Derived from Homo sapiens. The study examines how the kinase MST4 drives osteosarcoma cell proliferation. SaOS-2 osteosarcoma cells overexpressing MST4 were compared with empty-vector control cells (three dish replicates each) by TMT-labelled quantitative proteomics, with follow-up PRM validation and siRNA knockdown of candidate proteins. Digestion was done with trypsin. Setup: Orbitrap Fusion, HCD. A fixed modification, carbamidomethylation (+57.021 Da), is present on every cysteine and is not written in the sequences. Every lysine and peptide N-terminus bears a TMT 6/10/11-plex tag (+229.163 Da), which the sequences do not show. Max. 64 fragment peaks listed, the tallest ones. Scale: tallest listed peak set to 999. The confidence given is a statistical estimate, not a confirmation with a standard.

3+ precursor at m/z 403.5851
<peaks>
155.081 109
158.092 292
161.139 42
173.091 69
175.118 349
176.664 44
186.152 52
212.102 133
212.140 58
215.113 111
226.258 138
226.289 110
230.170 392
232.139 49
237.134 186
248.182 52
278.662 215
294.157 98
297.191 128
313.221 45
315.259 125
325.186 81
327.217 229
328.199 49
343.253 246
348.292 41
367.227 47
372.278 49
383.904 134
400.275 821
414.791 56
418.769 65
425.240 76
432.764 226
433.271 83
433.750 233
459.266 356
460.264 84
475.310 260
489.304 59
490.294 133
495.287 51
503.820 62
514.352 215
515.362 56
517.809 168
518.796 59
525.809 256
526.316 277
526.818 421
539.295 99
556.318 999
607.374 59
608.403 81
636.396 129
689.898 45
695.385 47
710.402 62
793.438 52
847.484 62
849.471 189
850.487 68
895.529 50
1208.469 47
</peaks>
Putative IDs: {"LGPRPGGLGR": "99%"}
Mods: only the fixed ones; Share of listed intensity explained: 59%; Bond coverage: 7 of 9; Protein: Ankyrin repeat and LEM domain-containing protein 2 (ANKLE2, Q86XL3); Organism: Homo sapiens; Measured neutral mass: 1207.733 Da; Residues the ladder does not order: P3-R4
Ion assignments: y6 = 556.318; b2 = 400.275; tag ion = 230.170; y5 = 459.266; y1 = 175.118; y1-NH3 = 158.092; b1 = 343.253; y9++ = 433.750; b4++ = 327.217; b7++ = 432.764; y6++ = 278.662; y9-NH3 = 849.471; internal PGG = 212.102; b4-NH3 = 636.396; a1 = 315.259; y2-NH3 = 215.113; internal GP = 155.081; y6-NH3 = 539.295; internal PGGL = 325.186; y9-NH3++ = 425.240; b8++ = 489.304; a2 = 372.278; y2 = 232.139; y3-NH3 = 328.199; y7-NH3 = 695.385; b5-NH3++ = 367.227